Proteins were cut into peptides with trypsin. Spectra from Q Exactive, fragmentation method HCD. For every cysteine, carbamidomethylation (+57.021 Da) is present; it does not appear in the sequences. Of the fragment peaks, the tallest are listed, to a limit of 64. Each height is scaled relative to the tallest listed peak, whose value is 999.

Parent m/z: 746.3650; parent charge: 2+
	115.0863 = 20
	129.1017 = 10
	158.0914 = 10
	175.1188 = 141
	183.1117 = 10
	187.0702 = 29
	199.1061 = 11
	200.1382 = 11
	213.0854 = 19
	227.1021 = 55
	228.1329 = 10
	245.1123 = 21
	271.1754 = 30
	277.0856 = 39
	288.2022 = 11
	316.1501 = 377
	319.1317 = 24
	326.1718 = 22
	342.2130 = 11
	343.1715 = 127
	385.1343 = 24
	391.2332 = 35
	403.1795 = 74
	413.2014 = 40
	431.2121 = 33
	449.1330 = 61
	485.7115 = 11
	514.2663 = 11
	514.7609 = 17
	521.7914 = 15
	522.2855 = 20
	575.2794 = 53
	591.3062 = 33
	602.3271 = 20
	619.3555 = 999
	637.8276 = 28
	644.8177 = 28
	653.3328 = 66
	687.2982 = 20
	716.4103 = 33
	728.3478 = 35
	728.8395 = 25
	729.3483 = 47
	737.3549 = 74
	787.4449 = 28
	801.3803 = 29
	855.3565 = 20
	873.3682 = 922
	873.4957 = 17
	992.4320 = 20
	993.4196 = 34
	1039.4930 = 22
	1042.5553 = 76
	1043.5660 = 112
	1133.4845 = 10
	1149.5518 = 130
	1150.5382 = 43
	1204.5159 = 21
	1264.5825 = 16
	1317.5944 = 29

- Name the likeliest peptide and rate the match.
  GERPSGSSDPYALR (secure, 99%)

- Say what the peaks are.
  * 158.09 = y1-NH3
* 175.12 = y1
* 187.07 = b2
* 213.09 = DP internal
* 271.18 = y2-NH3
* 288.20 = y2
* 342.21 = y3-NH3
* 343.17 = b3
* 485.71 = b10++
* 575.28 = y11++
* 602.33 = y5-NH3
* 619.36 = y5
* 644.82 = y12-NH3++
* 653.33 = y12++
* 737.35 = parent-H2O++
* 855.36 = b9-H2O
* 873.37 = b9
* 1133.48 = b11
* 1149.55 = y11
* 1204.52 = b12
* 1317.59 = b13

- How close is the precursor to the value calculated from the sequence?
  The theoretical value, m/z 746.3630, yields a relative error of +2.7 ppm.

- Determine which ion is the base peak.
  The peak at m/z 619.3555 is y5: the last 5 residues (PYALR), charge 1+.